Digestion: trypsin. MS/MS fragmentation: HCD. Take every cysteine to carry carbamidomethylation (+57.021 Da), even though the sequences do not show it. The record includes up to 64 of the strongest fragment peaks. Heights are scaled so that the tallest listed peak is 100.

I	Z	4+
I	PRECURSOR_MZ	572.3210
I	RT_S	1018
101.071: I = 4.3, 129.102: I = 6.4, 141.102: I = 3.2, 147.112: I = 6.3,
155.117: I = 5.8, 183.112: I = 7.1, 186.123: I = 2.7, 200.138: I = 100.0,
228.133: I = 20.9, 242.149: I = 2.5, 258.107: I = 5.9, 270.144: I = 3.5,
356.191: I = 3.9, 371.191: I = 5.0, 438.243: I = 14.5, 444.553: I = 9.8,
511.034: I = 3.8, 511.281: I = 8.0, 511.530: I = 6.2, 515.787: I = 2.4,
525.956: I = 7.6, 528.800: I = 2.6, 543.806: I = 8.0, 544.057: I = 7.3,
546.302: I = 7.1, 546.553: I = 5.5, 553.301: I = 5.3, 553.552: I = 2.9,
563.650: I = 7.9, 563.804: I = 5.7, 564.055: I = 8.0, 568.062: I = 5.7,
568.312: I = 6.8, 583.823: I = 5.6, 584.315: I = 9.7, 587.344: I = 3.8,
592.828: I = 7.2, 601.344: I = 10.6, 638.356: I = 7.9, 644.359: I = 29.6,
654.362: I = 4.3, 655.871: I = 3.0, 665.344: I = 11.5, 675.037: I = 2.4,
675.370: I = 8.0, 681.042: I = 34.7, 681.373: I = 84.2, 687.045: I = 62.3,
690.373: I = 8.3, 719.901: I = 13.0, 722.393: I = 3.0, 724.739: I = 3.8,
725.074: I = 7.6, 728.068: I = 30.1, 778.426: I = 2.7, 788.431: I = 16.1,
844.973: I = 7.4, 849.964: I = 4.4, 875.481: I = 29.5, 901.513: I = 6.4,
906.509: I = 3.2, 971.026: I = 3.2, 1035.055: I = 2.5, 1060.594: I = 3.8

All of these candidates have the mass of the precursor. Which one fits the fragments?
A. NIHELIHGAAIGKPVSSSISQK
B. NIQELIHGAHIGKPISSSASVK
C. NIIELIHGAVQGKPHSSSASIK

(B)
The counts of b and y ions that match are 6 for A, 20 for B and 5 for C.

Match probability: 99%
Peak labels:
ion	m/z
immonium Q	101.071
y1-H2O	129.102
y1	147.112
internal GK	186.123
a2	200.138
b2	228.133
internal IQ	242.149
internal QE	258.107
b3	356.191
internal IQE	371.191
y9++	438.243
y16+++	525.956
y21++++	543.806
y21++++ isotope	544.057
y17+++	563.650
parent-NH3++++	568.062
parent-NH3++++ isotope	568.312
y12++	587.344
y18+++	601.344
y19+++	644.359
y13++	655.871
y7	665.344
y20+++	687.045
y15++	719.901
y21+++	724.739
y21+++ isotope	725.074
y8	778.426
y16++	788.431
y17++	844.973
y9	875.481
y18++	901.513
y11	1060.594